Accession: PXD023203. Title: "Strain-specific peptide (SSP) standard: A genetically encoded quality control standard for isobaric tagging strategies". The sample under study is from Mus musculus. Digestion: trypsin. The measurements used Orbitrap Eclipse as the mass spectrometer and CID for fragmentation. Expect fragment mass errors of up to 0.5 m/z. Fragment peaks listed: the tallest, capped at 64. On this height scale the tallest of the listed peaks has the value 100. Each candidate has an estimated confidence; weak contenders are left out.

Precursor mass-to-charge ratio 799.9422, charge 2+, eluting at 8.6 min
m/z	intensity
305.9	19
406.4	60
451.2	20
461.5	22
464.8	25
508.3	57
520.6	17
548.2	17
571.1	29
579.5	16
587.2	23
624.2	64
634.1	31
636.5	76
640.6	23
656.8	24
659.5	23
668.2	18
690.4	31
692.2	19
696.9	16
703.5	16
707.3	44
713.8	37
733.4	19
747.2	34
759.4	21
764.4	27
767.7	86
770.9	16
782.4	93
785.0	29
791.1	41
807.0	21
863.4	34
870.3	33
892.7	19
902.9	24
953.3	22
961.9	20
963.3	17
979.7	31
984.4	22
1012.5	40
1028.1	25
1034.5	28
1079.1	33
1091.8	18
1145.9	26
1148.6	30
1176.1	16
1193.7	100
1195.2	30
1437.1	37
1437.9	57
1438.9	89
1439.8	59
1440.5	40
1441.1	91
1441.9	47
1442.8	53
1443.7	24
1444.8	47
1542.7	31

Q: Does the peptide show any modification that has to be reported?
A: Yes, the peptide is modified: a TMTpro tag on the N-terminus and a TMTpro tag on K14.

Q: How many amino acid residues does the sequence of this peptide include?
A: Residues: 14.

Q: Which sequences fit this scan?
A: (tmtpro)-TGGGGGGSGAGAGK(tmtpro)
Confidence in the match: 0.99

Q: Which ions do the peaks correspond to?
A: y13 1193.7 | y4 636.5 | b1 406.4 | y2 508.3 | y5 707.3 | p-H2O++ 791.1 | b13 1148.6 | y6 764.4 | y1 451.2 | b9 892.7 | b12 1091.8 | b10 963.3 | y3 579.5

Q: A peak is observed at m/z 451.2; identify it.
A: The ion y1 gives the peak at m/z 451.2; it corresponds to the last residue (K), charge 1+.

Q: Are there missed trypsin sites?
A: No, none.